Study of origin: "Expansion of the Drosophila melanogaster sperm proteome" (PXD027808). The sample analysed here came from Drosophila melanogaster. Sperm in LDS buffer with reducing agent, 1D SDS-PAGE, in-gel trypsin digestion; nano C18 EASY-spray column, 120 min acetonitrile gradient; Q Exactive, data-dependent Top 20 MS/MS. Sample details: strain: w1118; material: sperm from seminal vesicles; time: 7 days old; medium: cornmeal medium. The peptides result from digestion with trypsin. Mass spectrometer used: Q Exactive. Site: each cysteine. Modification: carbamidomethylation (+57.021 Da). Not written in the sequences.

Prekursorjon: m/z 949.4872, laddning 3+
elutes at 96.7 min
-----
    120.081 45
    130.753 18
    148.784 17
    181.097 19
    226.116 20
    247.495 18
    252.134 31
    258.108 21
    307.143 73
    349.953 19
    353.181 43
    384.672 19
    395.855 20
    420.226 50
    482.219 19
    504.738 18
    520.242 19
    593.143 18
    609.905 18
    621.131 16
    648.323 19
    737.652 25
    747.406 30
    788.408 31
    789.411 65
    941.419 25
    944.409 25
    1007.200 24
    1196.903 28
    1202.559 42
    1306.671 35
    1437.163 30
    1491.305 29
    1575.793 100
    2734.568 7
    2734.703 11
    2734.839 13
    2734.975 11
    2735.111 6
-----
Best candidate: QLQEM[Oxidation]PSNLLTPTAFAQNVVEVLCK [90%]
Modifications: oxidation on M5; Calculated mass: 2845.4354 Da; Precursor error: +1.5 ppm; Matched intensity: 46%; Bond coverage: 7 of 24; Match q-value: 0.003; Order not shown by the fragments: Q1-N8, L9-T11, P12-A14, F15-V19, E21-V22, C24-K25
Matched peaks: y2 at 307.14, y3 at 420.23, y5 at 648.32, y6 at 747.41, y11 at 1306.67, y14 at 1575.79, y14²⁺ at 788.41, b8 at 944.41, b3-NH3 at 353.18, b4-NH3 at 482.22, int. QE at 258.11, F immonium at 120.08